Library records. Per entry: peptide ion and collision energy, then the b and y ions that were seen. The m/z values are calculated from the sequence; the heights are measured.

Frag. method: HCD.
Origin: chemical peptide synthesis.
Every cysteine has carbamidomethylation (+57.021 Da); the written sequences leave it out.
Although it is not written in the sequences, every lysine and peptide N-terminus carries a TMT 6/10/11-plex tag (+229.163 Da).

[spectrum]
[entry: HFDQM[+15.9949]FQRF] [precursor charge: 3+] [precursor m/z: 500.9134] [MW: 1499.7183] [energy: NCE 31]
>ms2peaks
166.086 ... 6% y1, 184.118 ... 7% b1(2+)
257.652 ... 5% b2(2+), 299.161 ... 3% y4(2+)
315.166 ... 81% b3(2+), 322.187 ... 17% y2
367.229 ... 100% b1, 379.195 ... 45% b4(2+)
450.246 ... 47% y3, 452.713 ... 13% b5(2+)
514.298 ... 17% b2, 597.314 ... 82% y4
629.324 ... 84% b3, 744.350 ... 20% y5
757.383 ... 24% b4, 872.408 ... 9% y6
904.418 ... 5% b5, 987.435 ... 4% y7

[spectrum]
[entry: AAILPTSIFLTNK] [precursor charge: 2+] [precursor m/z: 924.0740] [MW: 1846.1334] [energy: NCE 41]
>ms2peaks
301.207 ... 35% b1, 372.244 ... 100% b2
376.276 ... 16% y1, 485.328 ... 80% b3
490.319 ... 14% y2, 591.366 ... 19% y3
598.413 ... 38% b4, 704.450 ... 12% y4
796.513 ... 2% b6, 851.519 ... 12% y5
883.545 ... 5% b7, 964.603 ... 2% y6
996.629 ... 2% b8, 1051.635 ... 3% y7
1143.698 ... 2% b9, 1152.683 ... 2% y8
1249.735 ... 9% y9, 1362.819 ... 2% y10

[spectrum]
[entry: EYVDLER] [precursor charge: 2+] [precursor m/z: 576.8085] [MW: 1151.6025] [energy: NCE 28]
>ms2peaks
175.119 ... 48% y1, 304.162 ... 1% y2
359.213 ... 13% b1, 417.246 ... 100% y3
522.276 ... 8% b2, 532.273 ... 2% y4
621.345 ... 9% b3, 631.341 ... 3% y5
736.371 ... 96% b4, 794.404 ... 10% y6
849.456 ... 16% b5, 978.498 ... 24% b6

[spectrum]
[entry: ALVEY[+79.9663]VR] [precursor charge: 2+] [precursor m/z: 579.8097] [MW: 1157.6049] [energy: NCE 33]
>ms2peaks
175.119 ... 100% y1, 274.187 ... 9% y2
301.207 ... 65% b1, 414.291 ... 55% b2
513.360 ... 45% b3, 517.217 ... 35% y3
642.402 ... 85% b4, 646.260 ... 20% y4
745.328 ... 37% y5, 858.412 ... 47% y6
885.432 ... 57% b5, 984.500 ... 45% b6

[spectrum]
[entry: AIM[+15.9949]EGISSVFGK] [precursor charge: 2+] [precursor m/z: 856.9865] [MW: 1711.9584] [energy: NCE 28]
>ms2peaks
301.207 ... 50% b1, 414.291 ... 100% b2
433.297 ... 50% y2, 580.366 ... 50% y3
853.498 ... 100% y6

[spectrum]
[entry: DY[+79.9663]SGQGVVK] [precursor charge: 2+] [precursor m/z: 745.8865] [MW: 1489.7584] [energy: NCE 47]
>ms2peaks
345.197 ... 100% b1, 376.276 ... 97% y1
475.344 ... 47% y2, 574.413 ... 7% y3
588.227 ... 23% b2, 631.434 ... 20% y4
675.259 ... 14% b3, 732.280 ... 17% b4
759.493 ... 4% y5, 816.514 ... 7% y6
860.339 ... 30% b5, 903.546 ... 3% y7
917.360 ... 34% b6, 1016.429 ... 13% b7
1115.497 ... 3% b8

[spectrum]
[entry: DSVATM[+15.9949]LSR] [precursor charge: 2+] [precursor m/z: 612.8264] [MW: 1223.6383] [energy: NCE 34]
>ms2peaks
175.119 ... 100% y1, 345.197 ... 83% b1
531.298 ... 50% b3, 602.335 ... 67% b4
703.382 ... 33% b5, 850.418 ... 17% b6

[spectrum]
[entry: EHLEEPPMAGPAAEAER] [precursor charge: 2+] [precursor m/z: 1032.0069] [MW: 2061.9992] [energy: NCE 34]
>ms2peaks
175.119 ... 17% y1, 359.213 ... 32% b1
375.199 ... 10% y3, 496.272 ... 43% b2
504.241 ... 3% y4, 575.278 ... 4% y5
598.790 ... 5% y12(2+), 609.356 ... 26% b3
738.398 ... 42% b4, 743.368 ... 3% y7
800.390 ... 9% y8, 852.904 ... 10% y16(2+)
867.441 ... 83% b5, 871.427 ... 9% y9
964.494 ... 6% b6, 1099.520 ... 16% y11
1192.587 ... 4% b8, 1196.573 ... 100% y12
1263.624 ... 6% b9, 1325.615 ... 21% y13
1454.658 ... 20% y14, 1567.742 ... 9% y15
1704.801 ... 5% y16

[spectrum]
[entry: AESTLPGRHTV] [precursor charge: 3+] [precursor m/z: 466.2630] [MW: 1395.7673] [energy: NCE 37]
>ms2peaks
110.071 ... 6% Imm-H, 118.086 ... 2% y1
219.134 ... 5% y2, 301.207 ... 11% b1
333.688 ... 21% y6(2+), 356.193 ... 6% y3
430.250 ... 25% b2, 512.294 ... 2% y4
517.282 ... 40% b3, 521.298 ... 8% b8(2+)
569.315 ... 14% y5, 589.828 ... 2% b9(2+)
618.330 ... 65% b4, 666.368 ... 100% y6
731.414 ... 6% b5, 779.452 ... 2% y7

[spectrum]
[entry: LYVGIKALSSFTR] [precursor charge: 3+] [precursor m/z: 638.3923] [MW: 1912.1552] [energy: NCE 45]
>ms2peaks
175.119 ... 100% y1, 276.167 ... 7% y2
343.254 ... 76% b1, 423.235 ... 6% y3
506.318 ... 55% b2, 566.878 ... 29% b6(2+)
597.299 ... 17% y5, 602.397 ... 21% b7(2+)
605.386 ... 25% b3, 626.385 ... 5% y9(2+)
654.896 ... 8% y10(2+), 658.939 ... 10% b8(2+)
662.407 ... 31% b4, 702.455 ... 9% b9(2+)
704.430 ... 6% y11(2+), 710.383 ... 13% y6
775.492 ... 11% b5, 781.420 ... 15% y7
785.961 ... 8% y12(2+)

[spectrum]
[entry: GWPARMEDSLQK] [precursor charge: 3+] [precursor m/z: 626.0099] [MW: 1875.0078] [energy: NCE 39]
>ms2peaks
287.192 ... 61% b1, 376.276 ... 81% y1
399.235 ... 10% b5(2+), 473.271 ... 100% b2
504.334 ... 40% y2, 529.276 ... 9% b7(2+)
570.324 ... 6% b3, 586.790 ... 55% b8(2+)
617.418 ... 14% y3, 630.306 ... 13% b9(2+)
641.361 ... 26% b4, 686.848 ... 3% b10(2+)
702.379 ... 9% y10(2+), 704.450 ... 48% y4
750.877 ... 6% b11(2+), 795.419 ... 4% y11(2+)
819.477 ... 15% y5, 948.520 ... 9% y6
1079.560 ... 10% y7, 1172.572 ... 14% b8
1259.604 ... 5% b9